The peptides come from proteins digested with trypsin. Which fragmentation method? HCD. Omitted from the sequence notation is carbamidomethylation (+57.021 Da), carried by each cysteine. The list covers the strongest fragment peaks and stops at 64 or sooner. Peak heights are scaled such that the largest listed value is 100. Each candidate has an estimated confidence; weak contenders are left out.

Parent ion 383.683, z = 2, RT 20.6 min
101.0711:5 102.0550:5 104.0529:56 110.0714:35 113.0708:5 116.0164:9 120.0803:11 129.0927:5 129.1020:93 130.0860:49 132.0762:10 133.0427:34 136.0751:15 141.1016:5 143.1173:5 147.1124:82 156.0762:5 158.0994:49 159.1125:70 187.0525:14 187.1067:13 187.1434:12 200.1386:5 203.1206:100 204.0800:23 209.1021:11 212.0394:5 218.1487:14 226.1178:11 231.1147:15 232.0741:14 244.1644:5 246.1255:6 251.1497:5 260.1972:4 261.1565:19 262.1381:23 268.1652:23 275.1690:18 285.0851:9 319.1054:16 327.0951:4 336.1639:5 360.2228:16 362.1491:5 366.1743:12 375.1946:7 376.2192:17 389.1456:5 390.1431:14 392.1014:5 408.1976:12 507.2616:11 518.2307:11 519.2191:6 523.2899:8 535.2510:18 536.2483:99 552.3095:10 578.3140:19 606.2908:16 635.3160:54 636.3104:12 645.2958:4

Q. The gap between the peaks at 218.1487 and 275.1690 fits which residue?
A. The two peaks differ by 57.0203; this matches glycine (G), residue mass 57.0215.

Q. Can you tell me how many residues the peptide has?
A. The peptide is 7 residues long.

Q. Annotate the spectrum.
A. a2 at 203.12, y5 at 536.25, y1-H2O at 129.10, y1 at 147.11, immonium M at 104.05, y6 at 635.32, y1-NH3 at 130.09, immonium C(cam) at 133.04, y3 at 275.17, y4 at 376.22, internal-CTG at 319.11, b2 at 231.11, internal-CTGA at 390.14, y2 at 218.15, y5-H2O at 518.23, y5-NH3 at 519.22, y2-H2O at 200.14

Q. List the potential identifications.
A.
- MVCTGAK: 99%